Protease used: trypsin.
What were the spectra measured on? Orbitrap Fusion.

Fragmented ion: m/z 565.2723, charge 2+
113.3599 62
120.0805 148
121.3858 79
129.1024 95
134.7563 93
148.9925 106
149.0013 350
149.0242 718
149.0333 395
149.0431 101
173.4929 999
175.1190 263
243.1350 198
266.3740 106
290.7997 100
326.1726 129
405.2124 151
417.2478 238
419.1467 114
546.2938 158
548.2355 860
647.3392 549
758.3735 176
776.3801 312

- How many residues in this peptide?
  9 residues in total.

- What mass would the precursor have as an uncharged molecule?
  It is 1128.530 Da, since (m/z − 1.00728) × 2 gives that value.

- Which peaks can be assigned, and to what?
  - y1, 175.1190
- y3, 417.2478
- y4, 546.2938
- y5, 647.3392
- y6, 776.3801
- y6-H2O, 758.3735
- a3, 326.1726

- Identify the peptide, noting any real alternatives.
  [-17.0265]-QELETELER (prob. 99%)

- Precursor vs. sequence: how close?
  The expected m/z is 565.2722, making the error +0.1 ppm.

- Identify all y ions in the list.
  y1, y3, y4, y5 and y6.

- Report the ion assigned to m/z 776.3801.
  m/z 776.3801 is y6: the last 6 residues (ETELER), charge 1+.